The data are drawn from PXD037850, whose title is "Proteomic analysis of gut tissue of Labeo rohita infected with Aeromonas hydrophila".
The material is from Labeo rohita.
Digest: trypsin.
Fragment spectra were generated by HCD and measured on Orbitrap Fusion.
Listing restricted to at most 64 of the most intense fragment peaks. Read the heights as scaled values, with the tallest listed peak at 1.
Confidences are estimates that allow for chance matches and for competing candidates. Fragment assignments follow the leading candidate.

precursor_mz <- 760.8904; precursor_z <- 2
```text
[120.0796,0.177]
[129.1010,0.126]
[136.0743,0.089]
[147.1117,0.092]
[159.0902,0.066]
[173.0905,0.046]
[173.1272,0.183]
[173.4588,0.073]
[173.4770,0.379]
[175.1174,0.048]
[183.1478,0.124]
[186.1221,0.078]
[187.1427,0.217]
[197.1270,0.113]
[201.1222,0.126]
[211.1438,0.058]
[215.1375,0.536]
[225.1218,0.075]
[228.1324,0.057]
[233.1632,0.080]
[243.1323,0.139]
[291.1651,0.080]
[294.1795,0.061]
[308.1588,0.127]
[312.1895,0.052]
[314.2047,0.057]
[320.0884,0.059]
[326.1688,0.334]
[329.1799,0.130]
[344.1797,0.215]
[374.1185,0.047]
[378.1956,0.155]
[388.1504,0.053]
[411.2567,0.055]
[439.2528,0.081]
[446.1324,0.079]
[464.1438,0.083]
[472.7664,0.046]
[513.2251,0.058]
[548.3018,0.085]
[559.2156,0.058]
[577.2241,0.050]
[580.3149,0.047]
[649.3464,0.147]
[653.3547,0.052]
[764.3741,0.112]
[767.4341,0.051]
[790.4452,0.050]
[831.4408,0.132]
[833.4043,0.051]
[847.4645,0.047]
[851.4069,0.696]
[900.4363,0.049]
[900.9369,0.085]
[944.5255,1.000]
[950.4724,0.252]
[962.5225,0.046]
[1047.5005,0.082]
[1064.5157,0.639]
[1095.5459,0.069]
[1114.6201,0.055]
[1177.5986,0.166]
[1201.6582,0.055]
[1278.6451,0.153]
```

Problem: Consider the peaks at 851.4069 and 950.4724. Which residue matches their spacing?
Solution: gap=99.0655; residue=valine (V); residue mass=99.0684

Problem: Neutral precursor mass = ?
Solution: Evaluating 2 × (m/z − 1.00728) gives 1519.766 Da.

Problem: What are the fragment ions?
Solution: 129.1010 is y1-H2O, 147.1117 is y1, 173.1272 is internal LS-CO, 186.1221 is y2-H2O, 201.1222 is internal LS, 215.1375 is a2, 225.1218 is b2-H2O, 228.1324 is internal IN, 243.1323 is b2, 291.1651 is y3, 326.1688 is b3-H2O, 329.1799 is internal TIN, 344.1797 is b3, 378.1956 is y4, 439.2528 is b4-H2O, 548.3018 is y6, 649.3464 is y7, 764.3741 is y8, 851.4069 is y9, 950.4724 is y10, 1064.5157 is y11, 1177.5986 is y12, 1278.6451 is y13

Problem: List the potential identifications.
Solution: EITINVSDTGLSSGK
Confidence: very likely
Looks chimeric with: DGM(+15.99)SGLPGPIGPPGPR (2+), giving 175.1174 is y1, 320.0884 is b3, 464.1438 is b5, 577.2241 is b6, 580.3149 is y6, 944.5255 is y10, 1201.6582 is y13